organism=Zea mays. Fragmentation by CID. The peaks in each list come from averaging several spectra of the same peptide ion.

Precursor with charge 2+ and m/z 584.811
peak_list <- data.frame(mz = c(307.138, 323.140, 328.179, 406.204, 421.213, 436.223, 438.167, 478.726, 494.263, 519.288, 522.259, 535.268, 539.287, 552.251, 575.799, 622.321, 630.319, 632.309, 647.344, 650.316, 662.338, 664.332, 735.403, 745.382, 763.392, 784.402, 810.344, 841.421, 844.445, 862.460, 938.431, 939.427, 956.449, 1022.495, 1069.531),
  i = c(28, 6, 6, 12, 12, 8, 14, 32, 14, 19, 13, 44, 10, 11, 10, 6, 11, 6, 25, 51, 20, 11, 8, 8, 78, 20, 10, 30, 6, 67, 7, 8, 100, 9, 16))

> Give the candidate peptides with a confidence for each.
VIDGHQLVC(+57.02)K, almost certain

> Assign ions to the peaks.
| m/z | ion |
|---|---|
| 956.45 | y8 |
| 763.39 | b7 |
| 862.46 | b8 |
| 650.32 | b6 |
| 535.27 | y9²⁺ |
| 478.73 | y8²⁺ |
| 841.42 | y7 |
| 307.14 | y2 |
| 647.34 | y5 |
| 784.40 | y6 |
| 519.29 | y4 |
| 1069.53 | y9 |
| 438.17 | int(DGHQ) |
| 494.26 | a5 |
| 522.26 | b5 |
| 421.21 | y7²⁺ |
| 406.20 | y3 |
| 630.32 | y5-NH3 |
| 575.80 | p-H2O²⁺ |
| 1022.50 | b9 |
| 939.43 | y8-NH3 |
| 735.40 | a7 |
| 436.22 | int(GHQL) |
| 745.38 | b7-H2O |
| 938.43 | y8-H2O |
| 844.45 | b8-H2O |
| 328.18 | b3 |
| 323.14 | int(GHQ) |
| 632.31 | b6-H2O |
| 622.32 | a6 |

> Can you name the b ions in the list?
b3, b5, b6, b7, b8 and b9.

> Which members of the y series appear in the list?
y2, y3, y4, y5, y6, y7, y8 and y9.